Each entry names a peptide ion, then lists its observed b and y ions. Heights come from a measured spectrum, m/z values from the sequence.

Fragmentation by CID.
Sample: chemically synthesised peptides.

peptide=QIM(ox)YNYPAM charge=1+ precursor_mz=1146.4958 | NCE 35
{829.355, 100} b(6)
{997.445, 17} b(8)
{666.292, 13} b(5)
{905.353, 10} y(7)
{481.212, 7} y(4)
{552.249, 6} b(4)
{758.318, 4} y(6)
{1018.437, 3} y(8)
{595.254, 2} y(5)
{389.185, 2} b(3)
{926.408, 2} b(7)
{318.148, 1} y(3)

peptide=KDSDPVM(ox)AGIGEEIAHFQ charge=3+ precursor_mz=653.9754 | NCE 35
{765.361, 100} b(15)++
{833.891, 90} b(16)++
{907.425, 83} b(17)++
{515.747, 58} b(10)++
{930.432, 46} y(8)
{431.204, 44} y(3)
{502.241, 38} y(4)
{544.258, 29} b(11)++
{729.843, 28} b(14)++
{673.301, 28} b(13)++
{642.309, 22} b(6)
{615.325, 21} y(5)
{608.779, 20} b(12)++
{744.367, 19} y(6)
{917.403, 17} b(9)
{294.145, 16} y(2)
{873.410, 14} y(7)
{459.205, 12} b(9)++
{1030.487, 11} b(10)
{465.719, 11} y(8)++
{522.261, 7} y(9)++
{789.345, 7} b(7)
{586.291, 6} y(11)++
{757.869, 5} y(14)++
{446.188, 5} b(4)
{550.772, 5} y(10)++
{395.176, 4} b(7)++
{858.898, 4} y(16)++
{860.382, 4} b(8)
{1043.516, 3} y(9)
{916.412, 3} y(17)++
{437.209, 3} y(7)++
{1087.509, 2} b(11)
{709.343, 2} y(13)++
{815.383, 2} y(15)++
{1100.537, 2} y(10)
{543.241, 2} b(5)
{1171.574, 1} y(11)
{244.129, 1} b(2)
{308.166, 1} y(5)++
{372.687, 1} y(6)++
{1216.551, 1} b(12)
{331.161, 1} b(3)
{1345.594, 1} b(13)
{272.124, 1} b(5)++
{216.106, 1} y(3)++
{321.658, 1} b(6)++
{1458.678, 1} b(14)
{1318.610, 1} y(12)
{1529.715, 1} b(15)

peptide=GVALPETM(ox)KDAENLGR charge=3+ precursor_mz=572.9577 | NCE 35
{688.827, 100} y(12)++
{780.888, 48} y(14)++
{745.369, 14} y(13)++
{341.218, 9} b(4)
{228.134, 9} b(3)
{588.310, 1} y(5)
{629.803, 1} b(12)++
{565.282, 1} b(11)++
{529.763, 1} b(10)++
{771.877, 1} b(15)++
{686.824, 1} b(13)++
{743.366, 1} b(14)++
{659.347, 1} y(6)
{640.301, 1} y(11)++
{345.224, 1} y(3)
{451.738, 1} y(8)++
{232.140, 1} y(2)
{438.271, 1} b(5)
{815.397, 1} b(8)
{774.374, 1} y(7)
{902.469, 1} y(8)
{330.177, 1} y(6)++
{472.250, 1} b(9)++
{525.256, 1} y(9)++
{830.422, 1} y(15)++
{1129.556, 1} b(11)
{294.659, 1} y(5)++
{668.361, 1} b(7)
{575.780, 1} y(10)++
{1058.519, 1} b(10)
{175.119, 1} y(1)
{230.137, 1} y(4)++
{173.116, 1} y(3)++
{943.492, 1} b(9)

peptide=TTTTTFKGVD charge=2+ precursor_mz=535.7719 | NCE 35
{868.441, 100} y(8)
{469.253, 67} b(9)++
{937.499, 54} b(9)
{565.298, 38} y(5)
{666.346, 36} y(6)
{767.393, 35} y(7)
{203.103, 30} b(2)
{434.724, 20} y(8)++
{506.246, 9} b(5)
{838.430, 9} b(8)
{418.230, 8} y(4)
{781.409, 6} b(7)
{405.198, 6} b(4)
{653.314, 4} b(6)
{233.113, 3} y(2)
{485.248, 3} y(9)++
{304.150, 3} b(3)
{419.719, 2} b(8)++
{290.135, 2} y(3)
{333.676, 1} y(6)++
{969.489, 1} y(9)
{391.208, 1} b(7)++
{384.200, 1} y(7)++

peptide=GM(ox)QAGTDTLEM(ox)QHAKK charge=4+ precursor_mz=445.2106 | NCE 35
{574.271, 100} y(15)+++
{500.766, 79} y(8)++
{551.290, 63} y(9)++
{406.205, 32} y(10)+++
{608.803, 30} y(10)++
{525.259, 27} y(14)+++
{404.160, 23} b(4)
{367.862, 18} y(9)+++
{334.180, 18} y(8)+++
{205.064, 14} b(2)
{379.703, 14} y(6)++
{659.327, 11} y(11)++
{611.362, 9} y(5)
{333.123, 8} b(3)
{562.229, 7} b(6)
{439.887, 7} y(11)+++
{461.181, 6} b(5)
{147.113, 5} y(1)
{778.304, 5} b(8)
{483.304, 5} y(4)
{458.894, 4} y(12)+++
{677.256, 4} b(7)
{346.245, 3} y(3)
{275.208, 2} y(2)
{204.459, 2} y(5)+++
{723.356, 1} y(13)++
{716.795, 1} b(13)++
{306.185, 1} y(5)++
{138.108, 1} y(2)++
{758.398, 1} y(6)
{173.626, 1} y(3)++
{752.314, 1} b(14)++
{887.440, 1} y(7)

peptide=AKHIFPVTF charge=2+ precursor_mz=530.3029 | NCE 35
{447.763, 100} b(8)++
{597.351, 82} b(5)
{463.255, 73} y(4)
{793.472, 63} b(7)
{610.324, 61} y(5)
{450.282, 50} b(4)
{267.134, 47} y(2)
{894.520, 17} b(8)
{860.466, 11} y(7)
{166.086, 9} y(1)
{397.240, 6} b(7)++
{200.139, 4} b(2)
{694.404, 3} b(6)
{723.408, 2} y(6)
{337.198, 2} b(3)
{366.202, 1} y(3)
{430.737, 1} y(7)++
{494.784, 1} y(8)++
{299.179, 1} b(5)++
{988.561, 1} y(8)

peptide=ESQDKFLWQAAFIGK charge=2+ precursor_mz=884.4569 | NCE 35
{920.499, 100} y(8)
{1180.651, 96} y(10)
{1034.494, 83} b(8)
{1033.583, 83} y(9)
{735.331, 53} b(6)
{606.361, 53} y(6)
{819.936, 53} y(14)++
{734.420, 51} y(7)
{848.415, 49} b(7)
{464.287, 44} y(4)
{535.324, 34} y(5)
{1304.627, 28} b(11)
{1564.779, 24} b(13)
{1308.746, 23} y(11)
{317.218, 22} y(3)
{712.390, 20} y(12)++
{1162.553, 19} b(9)
{1451.695, 18} b(12)
{588.262, 14} b(5)
{1233.590, 12} b(10)
{776.420, 12} y(13)++
{1423.773, 10} y(12)
{726.351, 10} b(12)++
{811.404, 7} b(14)++
{460.167, 7} b(4)
{617.299, 5} b(10)++
{517.295, 4} y(9)++
{517.751, 4} b(8)++
{1621.801, 4} b(14)
{345.140, 1} b(3)
{1551.832, 1} y(13)

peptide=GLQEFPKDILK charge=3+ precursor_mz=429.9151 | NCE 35
{559.316, 100} y(9)++
{495.287, 12} y(8)++
{373.281, 7} y(3)
{171.113, 7} b(2)
{299.171, 1} b(3)
{357.231, 1} y(6)++
{713.456, 1} y(6)
{458.232, 1} b(8)++
{571.316, 1} b(10)++
{616.403, 1} y(5)
{488.308, 1} y(4)
{860.524, 1} y(7)
{575.282, 1} b(5)
{260.197, 1} y(2)
{514.774, 1} b(9)++
{130.602, 1} y(2)++
{147.113, 1} y(1)
{1028.541, 1} b(9)
{915.457, 1} b(8)
{187.144, 1} y(3)++
{989.567, 1} y(8)
{800.430, 1} b(7)
{672.335, 1} b(6)

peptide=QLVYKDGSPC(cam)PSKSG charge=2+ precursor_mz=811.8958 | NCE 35
{747.404, 100} b(6)
{991.415, 83} y(10)
{1282.573, 69} y(12)
{732.334, 69} y(7)
{876.388, 61} y(9)
{691.324, 48} y(13)++
{475.251, 41} y(5)
{774.380, 36} b(14)++
{1119.510, 32} y(11)
{1381.642, 27} y(13)
{1148.541, 24} b(10)
{341.218, 22} b(3)
{641.790, 18} y(12)++
{623.300, 18} b(11)++
{410.187, 14} y(8)++
{891.457, 14} b(8)
{819.367, 13} y(8)
{291.166, 10} y(3)
{635.282, 9} y(6)
{632.377, 7} b(5)
{378.198, 6} y(4)
{560.259, 5} y(11)++
{1332.625, 4} b(12)
{504.282, 3} b(4)
{402.716, 3} b(7)++
{242.150, 2} b(2)
{496.211, 1} y(10)++
{988.510, 1} b(9)

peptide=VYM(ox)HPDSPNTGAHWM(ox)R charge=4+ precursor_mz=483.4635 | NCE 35
{611.259, 100} y(15)+++
{556.905, 85} y(14)+++
{462.207, 29} y(12)+++
{692.807, 13} y(12)++
{507.893, 9} y(13)+++
{508.234, 9} y(3)
{586.767, 6} y(10)++
{547.233, 4} b(4)
{761.336, 4} y(13)++
{263.139, 4} b(2)
{543.251, 3} y(9)++
{362.503, 2} y(9)+++
{380.160, 2} b(6)++
{475.207, 2} b(13)+++
{323.150, 1} y(4)++
{437.703, 1} y(7)++
{644.280, 1} y(11)++
{644.286, 1} b(5)
{410.174, 1} b(3)
{472.203, 1} b(8)++
{645.293, 1} y(4)
{529.224, 1} b(9)++
{423.676, 1} b(7)++
{494.725, 1} y(8)++
{579.748, 1} b(10)++
{387.179, 1} y(6)++
{391.514, 1} y(10)+++
{773.351, 1} y(6)
{846.345, 1} b(7)
{429.856, 1} y(11)+++
{608.259, 1} b(11)++
{537.233, 1} b(14)+++
{716.330, 1} y(5)
{643.777, 1} b(12)++
{322.154, 1} y(2)
{358.668, 1} y(5)++
{274.120, 1} b(4)++
{712.307, 1} b(13)++
{874.399, 1} y(7)
{175.119, 1} y(1)
{254.620, 1} y(3)++
{759.313, 1} b(6)
{258.455, 1} y(6)+++
{988.442, 1} y(8)
{1287.553, 1} y(11)
{330.152, 1} y(8)+++
{805.346, 1} b(14)++
{1172.527, 1} y(10)
{1085.495, 1} y(9)
{292.138, 1} y(7)+++
{1057.441, 1} b(9)
{239.448, 1} y(5)+++
{943.398, 1} b(8)

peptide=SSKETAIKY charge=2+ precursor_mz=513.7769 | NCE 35
{717.378, 100} b(7)
{432.209, 46} b(4)
{310.176, 36} y(2)
{426.745, 34} y(7)++
{423.240, 22} b(8)++
{423.260, 22} y(3)
{724.388, 21} y(6)
{845.473, 20} b(8)
{595.345, 15} y(5)
{604.294, 14} b(6)
{182.081, 13} y(1)
{470.261, 10} y(8)++
{494.297, 6} y(4)
{852.483, 6} y(7)
{533.257, 6} b(5)
{303.166, 4} b(3)
{175.071, 2} b(2)
{267.132, 1} b(5)++
{359.193, 1} b(7)++
{298.176, 1} y(5)++
{939.515, 1} y(8)

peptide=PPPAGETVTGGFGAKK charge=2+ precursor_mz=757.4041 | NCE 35
{708.878, 100} y(15)++
{660.351, 39} y(14)++
{1319.695, 21} y(14)
{965.541, 8} y(10)
{1367.695, 8} b(15)
{1239.600, 8} b(14)
{1151.605, 6} y(12)
{765.425, 5} y(8)
{664.378, 5} y(7)
{611.825, 4} y(13)++
{1094.584, 4} y(11)
{549.267, 4} b(6)
{864.494, 3} y(9)
{650.314, 2} b(7)
{1222.643, 2} y(13)
{850.430, 2} b(9)
{550.335, 2} y(5)
{684.351, 2} b(15)++
{1111.542, 2} b(12)
{576.306, 2} y(12)++
{1168.563, 2} b(13)
{1416.748, 1} y(15)
{607.356, 1} y(6)
{483.274, 1} y(10)++
{964.473, 1} b(11)
{275.208, 1} y(2)
{363.203, 1} b(4)
{420.224, 1} b(5)
{907.452, 1} b(10)
{346.245, 1} y(3)
{403.266, 1} y(4)
{383.216, 1} y(8)++
{292.166, 1} b(3)

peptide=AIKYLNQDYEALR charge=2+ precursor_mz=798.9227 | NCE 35
{706.862, 100} y(11)++
{1008.474, 56} y(8)
{1284.622, 55} y(10)
{1121.559, 53} y(9)
{766.373, 31} y(6)
{651.346, 26} y(5)
{589.371, 19} b(5)
{476.287, 17} b(4)
{894.432, 16} y(7)
{946.499, 13} b(8)
{763.404, 12} y(12)++
{359.240, 7} y(3)
{1238.605, 6} b(10)
{1422.726, 6} b(12)
{288.203, 5} y(2)
{703.414, 5} b(6)
{313.223, 4} b(3)
{1109.563, 4} b(9)
{655.325, 3} b(11)++
{488.283, 3} y(4)
{831.472, 3} b(7)
{561.283, 3} y(9)++
{555.285, 3} b(9)++
{1412.717, 2} y(11)
{1309.642, 2} b(11)
{416.240, 2} b(7)++
{619.806, 1} b(10)++